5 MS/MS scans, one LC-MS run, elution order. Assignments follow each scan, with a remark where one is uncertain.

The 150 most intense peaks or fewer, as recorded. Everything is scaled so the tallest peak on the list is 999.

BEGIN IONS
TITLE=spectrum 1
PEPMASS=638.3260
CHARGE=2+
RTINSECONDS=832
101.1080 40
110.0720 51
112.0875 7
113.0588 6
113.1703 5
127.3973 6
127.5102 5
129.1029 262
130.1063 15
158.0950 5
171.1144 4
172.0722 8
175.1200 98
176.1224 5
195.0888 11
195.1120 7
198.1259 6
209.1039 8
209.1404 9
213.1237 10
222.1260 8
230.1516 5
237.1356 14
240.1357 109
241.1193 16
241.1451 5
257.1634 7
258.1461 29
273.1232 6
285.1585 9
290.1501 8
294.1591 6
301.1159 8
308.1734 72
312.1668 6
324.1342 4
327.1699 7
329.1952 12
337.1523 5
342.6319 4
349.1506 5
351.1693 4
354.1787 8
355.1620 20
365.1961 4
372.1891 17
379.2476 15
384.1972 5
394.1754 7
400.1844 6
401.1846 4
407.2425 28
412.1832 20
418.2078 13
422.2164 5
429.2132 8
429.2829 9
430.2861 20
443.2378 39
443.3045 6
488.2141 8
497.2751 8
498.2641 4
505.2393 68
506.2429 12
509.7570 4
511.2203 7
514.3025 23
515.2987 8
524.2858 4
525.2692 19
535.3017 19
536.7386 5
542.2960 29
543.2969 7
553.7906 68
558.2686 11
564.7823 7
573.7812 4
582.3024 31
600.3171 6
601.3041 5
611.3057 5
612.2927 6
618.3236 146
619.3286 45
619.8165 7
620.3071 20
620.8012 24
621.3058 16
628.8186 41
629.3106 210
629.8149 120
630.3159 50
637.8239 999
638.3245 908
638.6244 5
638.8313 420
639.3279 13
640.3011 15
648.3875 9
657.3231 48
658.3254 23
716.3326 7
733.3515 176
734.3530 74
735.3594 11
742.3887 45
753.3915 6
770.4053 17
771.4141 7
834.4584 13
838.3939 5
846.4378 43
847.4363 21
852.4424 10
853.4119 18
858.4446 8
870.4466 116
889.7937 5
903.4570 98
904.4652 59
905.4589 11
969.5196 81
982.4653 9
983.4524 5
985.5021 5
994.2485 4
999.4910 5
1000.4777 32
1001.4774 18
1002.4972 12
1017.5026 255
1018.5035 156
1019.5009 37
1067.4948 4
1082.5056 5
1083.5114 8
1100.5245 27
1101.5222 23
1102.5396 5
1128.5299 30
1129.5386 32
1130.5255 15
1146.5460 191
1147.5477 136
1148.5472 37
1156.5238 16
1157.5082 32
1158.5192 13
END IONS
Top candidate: KENGIDLSQDR selected as M+1
Confidence: 99%
Lower-ranked matches: none
Modified residues: none
Elemental formula: C51H87N17O21
Monoisotopic mass: 1273.6262 Da
Intensity explained: 78%
Bonds covered: 10 of 10
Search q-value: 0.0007
Fragment assignments: a1+ (101.1080); imm R-NH3 (112.0875); y1-NH3+ (158.0950); internal GI (171.1144); internal NG (172.0722); y1+ (175.1200); y1+ isotope (176.1224); a2+ (230.1516); b2-H2O+ (240.1357); b2-NH3+ (241.1193); b2+ (258.1461); y2-NH3+ (273.1232); internal NGI (285.1585); y2+ (290.1501); internal ENG (301.1159); b3-H2O+ (354.1787); b3-NH3+ (355.1620); b3+ (372.1891); internal NGID (400.1844); b4-NH3+ (412.1832); y3+ (418.2078); b4+ (429.2132); y4-NH3+ (488.2141); y4+ (505.2393); y4+ isotope (506.2429); a5+ (514.3025); b5-H2O+ (524.2858); b5-NH3+ (525.2692); b5+ (542.2960); b5+ isotope (543.2969); y10++ (573.7812); y5-H2O+ (600.3171); y5+ (618.3236); y5+ isotope (619.3286); precursor-H2O++ (628.8186); precursor-NH3++ (629.3106); precursor-NH3++ isotope (629.8149); precursor-NH3++ 2nd isotope (630.3159); precursor++ (637.8239); precursor++ isotope (638.3245); precursor++ 2nd isotope (638.8313); precursor++ 3rd isotope (639.3279); b6-NH3+ (640.3011); b6+ (657.3231); b6+ isotope (658.3254); y6+ (733.3515); y6+ isotope (734.3530); y6+ 2nd isotope (735.3594); b7+ (770.4053); b7+ isotope (771.4141); y7+ (846.4378); y7+ isotope (847.4363); y8+ (903.4570); y8+ isotope (904.4652); b9+ (985.5021); y9-H2O+ (999.4910); y9-NH3+ (1000.4777); y9-NH3+ isotope (1001.4774); y9+ (1017.5026); y9+ isotope (1018.5035); y9+ 2nd isotope (1019.5009); b10-NH3+ (1083.5114); b10+ (1100.5245); b10+ isotope (1101.5222); y10-H2O+ (1128.5299); y10-H2O+ isotope (1129.5386); y10+ (1146.5460); y10+ isotope (1147.5477); y10+ 2nd isotope (1148.5472)

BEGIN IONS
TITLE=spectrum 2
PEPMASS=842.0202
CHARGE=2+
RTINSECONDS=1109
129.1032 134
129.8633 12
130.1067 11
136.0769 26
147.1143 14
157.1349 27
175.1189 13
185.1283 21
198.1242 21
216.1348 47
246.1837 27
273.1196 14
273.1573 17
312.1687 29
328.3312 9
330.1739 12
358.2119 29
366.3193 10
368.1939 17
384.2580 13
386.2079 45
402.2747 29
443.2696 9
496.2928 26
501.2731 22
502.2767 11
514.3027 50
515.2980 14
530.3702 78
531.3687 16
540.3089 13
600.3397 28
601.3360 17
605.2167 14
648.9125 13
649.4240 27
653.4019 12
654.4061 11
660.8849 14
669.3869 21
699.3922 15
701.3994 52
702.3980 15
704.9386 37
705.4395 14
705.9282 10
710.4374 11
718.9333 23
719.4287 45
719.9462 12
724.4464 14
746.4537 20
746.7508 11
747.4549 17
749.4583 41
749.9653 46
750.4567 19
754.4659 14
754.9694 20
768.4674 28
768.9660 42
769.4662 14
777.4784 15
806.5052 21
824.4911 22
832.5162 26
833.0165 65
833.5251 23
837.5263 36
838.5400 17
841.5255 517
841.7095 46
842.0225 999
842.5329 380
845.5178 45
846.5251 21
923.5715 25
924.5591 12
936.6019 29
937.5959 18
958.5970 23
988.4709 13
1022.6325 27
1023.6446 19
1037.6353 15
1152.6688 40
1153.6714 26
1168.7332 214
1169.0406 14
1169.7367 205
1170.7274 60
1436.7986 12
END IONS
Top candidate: ALGGSKPLIVTDKGVVK selected as M+1
Confidence: 99%
Lower-ranked matches: none
Modified residues: none
Elemental formula: C76H136N20O22
Monoisotopic mass: 1681.0138 Da
Intensity explained: 72%
Bonds covered: 12 of 16
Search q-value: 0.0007
Fragment assignments: y1-H2O+ (129.1032); y1-H2O+ isotope (130.1067); y1+ (147.1143); a2+ (157.1349); b2+ (185.1283); internal SK-H2O (198.1242); internal SK (216.1348); y2+ (246.1837); internal GSK (273.1573); a5+ (358.2119); b5-H2O+ (368.1939); b5+ (386.2079); y4+ (402.2747); b6-H2O+ (496.2928); b6+ (514.3027); y5+ (530.3702); y5+ isotope (531.3687); y12++ (648.9125); b14-NH3++ (660.8849); b14++ (669.3869); b15++ (718.9333); b15++ isotope (719.4287); b8+ (724.4464); y7+ (746.4537); y7+ isotope (747.4549); y15++ (749.4583); y15++ isotope (749.9653); b16++ (768.4674); b16++ isotope (768.9660); b16++ 2nd isotope (769.4662); precursor-H2O++ (832.5162); precursor-NH3++ (833.0165); precursor-NH3++ isotope (833.5251); b9+ (837.5263); precursor++ (841.5255); precursor++ isotope (842.0225); y8+ (845.5178); y8+ isotope (846.5251); b10+ (936.6019); y9+ (958.5970); b11+ (1037.6353); b12+ (1152.6688); b12+ isotope (1153.6714); y11+ (1168.7332); y11+ isotope (1169.7367)

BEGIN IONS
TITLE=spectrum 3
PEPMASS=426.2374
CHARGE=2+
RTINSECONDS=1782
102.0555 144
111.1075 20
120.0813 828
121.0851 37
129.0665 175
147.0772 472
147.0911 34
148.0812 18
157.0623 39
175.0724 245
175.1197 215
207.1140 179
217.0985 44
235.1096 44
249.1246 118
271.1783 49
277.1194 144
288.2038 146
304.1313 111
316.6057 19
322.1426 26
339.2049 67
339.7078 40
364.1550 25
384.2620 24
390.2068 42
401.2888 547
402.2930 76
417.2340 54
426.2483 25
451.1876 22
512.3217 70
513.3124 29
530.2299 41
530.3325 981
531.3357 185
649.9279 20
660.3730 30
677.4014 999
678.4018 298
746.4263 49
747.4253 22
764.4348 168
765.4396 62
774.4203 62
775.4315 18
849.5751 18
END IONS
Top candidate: SSFELIR
Confidence: 99%
Lower-ranked matches: none
Modified residues: none
Elemental formula: C38H62N10O12
Monoisotopic mass: 850.4549 Da
Intensity explained: 93%
Bonds covered: 6 of 6
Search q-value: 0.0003
Fragment assignments: imm E (102.0555); imm F (120.0813); imm F isotope (121.0851); a2+ (147.0772); a2+ isotope (148.0812); b2-H2O+ (157.0623); b2+ (175.0724); y1+ (175.1197); internal SF-CO (207.1140); internal SF-H2O (217.0985); internal SF (235.1096); internal FE-CO (249.1246); y2-NH3+ (271.1783); internal FE (277.1194); y2+ (288.2038); b3-H2O+ (304.1313); b3+ (322.1426); y5++ (339.2049); y5++ isotope (339.7078); internal SFE (364.1550); y3-NH3+ (384.2620); internal FEL (390.2068); y3+ (401.2888); y3+ isotope (402.2930); precursor-H2O++ (417.2340); b4+ (451.1876); y4-H2O+ (512.3217); y4+ (530.3325); y4+ isotope (531.3357); y5-NH3+ (660.3730); y5+ (677.4014); y5+ isotope (678.4018); y6-H2O+ (746.4263); y6-H2O+ isotope (747.4253); y6+ (764.4348); y6+ isotope (765.4396)

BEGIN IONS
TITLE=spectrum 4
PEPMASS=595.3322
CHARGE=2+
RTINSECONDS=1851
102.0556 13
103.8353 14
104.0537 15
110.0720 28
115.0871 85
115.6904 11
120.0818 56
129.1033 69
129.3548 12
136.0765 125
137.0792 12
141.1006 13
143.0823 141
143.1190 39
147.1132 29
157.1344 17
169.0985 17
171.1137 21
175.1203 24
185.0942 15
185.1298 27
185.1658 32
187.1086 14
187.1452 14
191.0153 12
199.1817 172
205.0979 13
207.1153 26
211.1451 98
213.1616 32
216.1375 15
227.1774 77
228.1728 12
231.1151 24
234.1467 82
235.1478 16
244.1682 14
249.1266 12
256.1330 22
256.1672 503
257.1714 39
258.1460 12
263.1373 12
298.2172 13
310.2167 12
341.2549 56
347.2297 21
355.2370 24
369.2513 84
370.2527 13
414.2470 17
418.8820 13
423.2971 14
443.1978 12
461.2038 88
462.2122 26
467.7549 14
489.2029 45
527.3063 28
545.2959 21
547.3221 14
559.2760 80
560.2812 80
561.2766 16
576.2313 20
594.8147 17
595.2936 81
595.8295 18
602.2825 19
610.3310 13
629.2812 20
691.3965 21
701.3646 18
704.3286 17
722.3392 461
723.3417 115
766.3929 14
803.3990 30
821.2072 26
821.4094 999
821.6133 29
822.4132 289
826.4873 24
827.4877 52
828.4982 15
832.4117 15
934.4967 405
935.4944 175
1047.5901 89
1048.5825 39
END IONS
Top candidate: AALIVYD[-18.0106]DLSK
Confidence: 45%
Lower-ranked matches: AALIVYDD[-18.0106]LSK 45%
Positional isomers that this scan does not fully resolve.
Fragment assignments for the leading candidate: a2+ (115.0871); y1-H2O+ (129.1033); imm Y (136.0765); imm Y isotope (137.0792); b2+ (143.0823); y1+ (147.1132); internal AL-CO (157.1344); internal AL (185.1298); internal IV-CO (185.1658); internal LI-CO (199.1817); internal IV (213.1616); y2-H2O+ (216.1375); internal LI (227.1774); a3+ (228.1728); y2+ (234.1467); y2+ isotope (235.1478); b3+ (256.1672); b3+ isotope (257.1714); internal ALI (298.2172); a4+ (341.2549); y3+ (347.2297); b4+ (369.2513); b4+ isotope (370.2527); y8++ (467.7549); internal YD[-18.0106]DL (489.2029); y5+ (559.2760); y6-H2O+ (704.3286); y6+ (722.3392); y6+ isotope (723.3417); y7-H2O+ (803.3990); y7+ (821.4094); y7+ isotope (822.4132); y8+ (934.4967); y8+ isotope (935.4944); y9+ (1047.5901)

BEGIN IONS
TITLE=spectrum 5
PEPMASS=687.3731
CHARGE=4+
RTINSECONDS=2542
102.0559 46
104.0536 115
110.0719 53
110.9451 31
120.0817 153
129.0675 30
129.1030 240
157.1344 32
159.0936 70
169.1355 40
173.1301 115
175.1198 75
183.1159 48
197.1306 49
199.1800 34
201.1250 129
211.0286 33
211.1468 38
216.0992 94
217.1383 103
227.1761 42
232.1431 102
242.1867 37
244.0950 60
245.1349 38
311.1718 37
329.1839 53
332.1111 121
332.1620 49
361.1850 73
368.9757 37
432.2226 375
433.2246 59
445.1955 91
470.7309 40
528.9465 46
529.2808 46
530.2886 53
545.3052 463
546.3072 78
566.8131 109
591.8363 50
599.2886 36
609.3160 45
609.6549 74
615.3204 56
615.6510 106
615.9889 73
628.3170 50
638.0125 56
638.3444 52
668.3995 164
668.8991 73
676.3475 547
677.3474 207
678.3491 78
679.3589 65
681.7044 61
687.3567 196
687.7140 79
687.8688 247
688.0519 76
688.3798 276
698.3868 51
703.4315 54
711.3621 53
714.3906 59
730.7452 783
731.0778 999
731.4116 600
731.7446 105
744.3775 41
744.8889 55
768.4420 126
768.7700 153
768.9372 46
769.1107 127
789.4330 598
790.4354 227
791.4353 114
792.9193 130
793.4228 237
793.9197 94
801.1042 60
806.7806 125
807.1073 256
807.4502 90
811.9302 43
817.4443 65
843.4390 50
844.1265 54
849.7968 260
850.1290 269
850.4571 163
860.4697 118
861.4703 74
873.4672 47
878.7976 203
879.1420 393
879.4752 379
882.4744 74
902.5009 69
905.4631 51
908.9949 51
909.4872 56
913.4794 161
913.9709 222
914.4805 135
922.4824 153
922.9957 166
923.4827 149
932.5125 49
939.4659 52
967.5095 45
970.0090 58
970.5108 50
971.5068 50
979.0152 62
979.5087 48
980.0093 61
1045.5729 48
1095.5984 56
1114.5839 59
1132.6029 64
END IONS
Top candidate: NTIKPLVDKWTMASGNSILMLAEGR selected as M+1
Confidence: 99%
Lower-ranked matches: none
Modified residues: none
Elemental formula: C120H201N33O36S2
Monoisotopic mass: 2744.4353 Da
Intensity explained: 34%
Bonds covered: 12 of 24
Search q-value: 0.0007
Fragment assignments: imm E (102.0559); imm M (104.0536); imm W (159.0936); y1+ (175.1198); b2+ (216.0992); y2+ (232.1431); b3-H2O+ (311.1718); b3+ (329.1839); y3+ (361.1850); y4+ (432.2226); y4+ isotope (433.2246); internal VDKW (529.2808); internal VDKW isotope (530.2886); y5+ (545.3052); y5+ isotope (546.3072); b17+++ (615.3204); b17+++ isotope (615.6510); b17+++ 2nd isotope (615.9889); y6+ (676.3475); y6+ isotope (677.3474); y6+ 2nd isotope (678.3491); y6+ 3rd isotope (679.3589); b12++ (714.3906); y7+ (789.4330); y7+ isotope (790.4354); y7+ 2nd isotope (791.4353); b14++ (793.4228); b14++ isotope (793.9197); y23+++ (844.1265); b17-H2O++ (913.4794); b17-NH3++ (913.9709); b17-NH3++ isotope (914.4805); b17++ (922.4824); b18-H2O++ (970.0090); b18-H2O++ isotope (970.5108); b18++ (979.0152); b18++ isotope (979.5087); b18++ 2nd isotope (980.0093)

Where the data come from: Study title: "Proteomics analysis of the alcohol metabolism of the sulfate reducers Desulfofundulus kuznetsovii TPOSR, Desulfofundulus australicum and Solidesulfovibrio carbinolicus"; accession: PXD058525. Proteins were subjected to digestion with trypsin. Data were collected with HCD fragmentation on Orbitrap Exploris 480.